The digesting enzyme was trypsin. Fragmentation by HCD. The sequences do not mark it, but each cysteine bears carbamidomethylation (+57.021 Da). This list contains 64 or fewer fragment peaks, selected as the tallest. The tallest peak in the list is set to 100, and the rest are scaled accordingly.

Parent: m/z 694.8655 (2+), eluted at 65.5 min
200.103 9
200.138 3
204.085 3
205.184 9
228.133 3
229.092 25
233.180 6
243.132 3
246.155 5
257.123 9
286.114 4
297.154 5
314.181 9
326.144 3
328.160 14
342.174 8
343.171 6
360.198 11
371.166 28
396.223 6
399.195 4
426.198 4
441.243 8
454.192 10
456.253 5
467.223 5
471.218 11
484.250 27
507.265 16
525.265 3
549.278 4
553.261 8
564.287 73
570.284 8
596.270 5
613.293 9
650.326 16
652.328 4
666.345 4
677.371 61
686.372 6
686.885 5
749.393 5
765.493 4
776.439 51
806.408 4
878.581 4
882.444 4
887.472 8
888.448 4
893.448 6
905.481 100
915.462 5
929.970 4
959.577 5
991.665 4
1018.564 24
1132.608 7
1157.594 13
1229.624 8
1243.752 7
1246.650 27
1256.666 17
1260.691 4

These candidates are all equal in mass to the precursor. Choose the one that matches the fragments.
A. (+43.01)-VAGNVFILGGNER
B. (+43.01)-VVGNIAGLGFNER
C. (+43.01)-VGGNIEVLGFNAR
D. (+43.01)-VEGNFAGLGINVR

Answer: C

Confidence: 99%
Ion assignments:
  905.481 y8
  564.287 y5
  677.371 y6
  776.439 y7
  371.166 b4
  484.250 b5
  1246.650 y12
  229.092 int(GGN)
  1018.564 y9
  507.265 y4
  360.198 y3
  257.123 b3
  613.293 b6
  200.103 b2
  342.174 int(GGNI)
  1229.624 y12-NH3
  887.472 y8-H2O
  1132.608 y10
  343.171 y3-NH3
  456.253 a5
  596.270 b6-NH3
  467.223 b5-NH3
  246.155 y2
  888.448 y8-NH3
  200.138 int(NI-CO)
  228.133 int(NI)
  243.132 int(IE)